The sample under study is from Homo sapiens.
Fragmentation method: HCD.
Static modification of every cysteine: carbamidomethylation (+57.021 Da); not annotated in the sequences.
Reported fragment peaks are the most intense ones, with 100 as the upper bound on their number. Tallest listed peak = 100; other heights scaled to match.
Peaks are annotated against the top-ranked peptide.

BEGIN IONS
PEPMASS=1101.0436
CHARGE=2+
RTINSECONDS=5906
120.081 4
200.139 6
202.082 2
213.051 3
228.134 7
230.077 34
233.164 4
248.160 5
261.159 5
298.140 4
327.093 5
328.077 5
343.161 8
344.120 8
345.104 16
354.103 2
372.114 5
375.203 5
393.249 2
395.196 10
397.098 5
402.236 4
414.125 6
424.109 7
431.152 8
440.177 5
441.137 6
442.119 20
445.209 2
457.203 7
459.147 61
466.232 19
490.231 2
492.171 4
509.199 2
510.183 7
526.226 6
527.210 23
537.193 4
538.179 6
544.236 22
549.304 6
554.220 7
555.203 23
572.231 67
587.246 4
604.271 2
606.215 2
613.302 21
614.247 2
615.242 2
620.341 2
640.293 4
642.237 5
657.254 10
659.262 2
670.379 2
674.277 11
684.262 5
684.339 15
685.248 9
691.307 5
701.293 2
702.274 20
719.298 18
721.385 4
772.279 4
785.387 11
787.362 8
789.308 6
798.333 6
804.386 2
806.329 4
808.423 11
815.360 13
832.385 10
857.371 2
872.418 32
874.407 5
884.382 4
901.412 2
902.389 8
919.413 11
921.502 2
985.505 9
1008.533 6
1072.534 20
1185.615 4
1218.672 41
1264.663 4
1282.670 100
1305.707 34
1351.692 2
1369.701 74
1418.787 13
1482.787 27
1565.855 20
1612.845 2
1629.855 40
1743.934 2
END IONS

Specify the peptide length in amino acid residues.
Its length is 20 residues.

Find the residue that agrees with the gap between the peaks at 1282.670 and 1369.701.
The gap equals 87.031 and corresponds to serine (S), which has a residue mass of 87.032.

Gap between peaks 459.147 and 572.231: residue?
Observed 113.084, residue mass 113.084, matched to leucine or isoleucine (L/I).

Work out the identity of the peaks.
y2 (248.160); y3 (395.196); y4 (466.232); y5 (613.302); y6 (684.339); y7 (785.387); y8 (872.418); y9 (985.505); y10 (1072.534); y11 (1185.615); y12 (1282.670); y13 (1369.701); y14 (1482.787); y15 (1629.855); b2 (230.077); b3 (345.104); b4 (459.147); b5 (572.231); b6 (719.298); b7 (832.385); b8 (919.413); y4-CH4SO (402.236); y5-CH4SO (549.304); y6-CH4SO (620.341); y7-CH4SO (721.385); y8-CH4SO (808.423); y9-CH4SO (921.502); y10-CH4SO (1008.533); y12-CH4SO (1218.672); y12-H2O (1264.663); y13-CH4SO (1305.707); y13-H2O (1351.692); y14-CH4SO (1418.787); y15-CH4SO (1565.855); b2-NH3 (213.051); b3-H2O (327.093); b3-NH3 (328.077); b4-H2O (441.137); b4-NH3 (442.119); b5-H2O (554.220); b5-NH3 (555.203); b6-H2O (701.293); b6-NH3 (702.274); b7-NH3 (815.360); b8-H2O (901.412); b8-NH3 (902.389); a2 (202.082); a4 (431.152); a5 (544.236); a6 (691.307); a7 (804.386); int. NI-CO (200.139); int. NI (228.134); int. IF-CO (233.164); int. IF (261.159); int. DNI (343.161); int. NDN (344.120); int. NIF (375.203); int. NDNI (457.203); int. DNIF (490.231); imm(F) (120.081)

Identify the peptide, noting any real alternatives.
#1 DNDNIFLSPLSISTAFAM[Oxidation]TK, firm